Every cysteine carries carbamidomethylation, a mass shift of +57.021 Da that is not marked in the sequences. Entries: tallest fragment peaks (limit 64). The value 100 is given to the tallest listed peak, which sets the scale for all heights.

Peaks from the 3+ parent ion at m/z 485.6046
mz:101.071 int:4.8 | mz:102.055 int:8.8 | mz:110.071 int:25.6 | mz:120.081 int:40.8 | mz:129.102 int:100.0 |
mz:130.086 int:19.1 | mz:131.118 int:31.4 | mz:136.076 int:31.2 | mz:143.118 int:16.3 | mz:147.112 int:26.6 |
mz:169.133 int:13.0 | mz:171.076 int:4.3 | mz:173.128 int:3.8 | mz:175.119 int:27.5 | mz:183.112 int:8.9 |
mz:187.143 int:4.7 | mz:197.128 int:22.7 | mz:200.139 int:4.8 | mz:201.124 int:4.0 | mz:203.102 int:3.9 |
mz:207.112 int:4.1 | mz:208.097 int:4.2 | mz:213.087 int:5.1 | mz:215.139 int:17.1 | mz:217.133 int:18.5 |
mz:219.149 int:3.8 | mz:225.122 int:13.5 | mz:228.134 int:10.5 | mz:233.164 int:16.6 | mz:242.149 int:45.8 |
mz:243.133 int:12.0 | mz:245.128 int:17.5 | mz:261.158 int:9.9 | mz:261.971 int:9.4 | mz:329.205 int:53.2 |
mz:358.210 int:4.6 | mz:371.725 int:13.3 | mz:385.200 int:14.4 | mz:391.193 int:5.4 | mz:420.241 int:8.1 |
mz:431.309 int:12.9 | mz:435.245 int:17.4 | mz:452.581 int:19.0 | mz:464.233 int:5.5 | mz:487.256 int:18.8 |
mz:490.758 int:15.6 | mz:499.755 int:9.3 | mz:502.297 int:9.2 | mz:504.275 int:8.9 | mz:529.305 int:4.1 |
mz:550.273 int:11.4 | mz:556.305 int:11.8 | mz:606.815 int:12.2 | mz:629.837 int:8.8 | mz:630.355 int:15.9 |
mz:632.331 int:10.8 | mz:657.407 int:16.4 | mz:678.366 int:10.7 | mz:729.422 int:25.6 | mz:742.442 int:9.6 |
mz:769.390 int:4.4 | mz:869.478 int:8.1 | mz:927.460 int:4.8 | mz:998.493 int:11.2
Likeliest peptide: VPFLEPDPEKRK (0.99)
Modifications: none; Chemical formula: C67H107N17O19; Cleavages seen: 7 of 11; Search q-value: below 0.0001; Measured neutral mass: 1453.792 Da
What each peak is: 102.055 (immonium E); 120.081 (immonium F); 129.102 (y1-H2O); 130.086 (y1-NH3); 147.112 (y1); 169.133 (a2); 197.128 (b2); 329.205 (y5^2); 358.210 (internal-PFL); 431.309 (y3); 435.245 (y7^2); 452.581 (y11^3); 487.256 (internal-PFLE); 490.758 (y8-H2O^2); 556.305 (y9^2); 629.837 (y10^2); 657.407 (y5); 678.366 (y11^2); 869.478 (y7)

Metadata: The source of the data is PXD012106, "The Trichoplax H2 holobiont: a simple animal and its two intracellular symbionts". Sample organism: Trichoplax sp. H2. Sample conditions: material: whole animals. enzyme=trypsin. For these measurements the instrument was Q Exactive and fragmentation was done by HCD.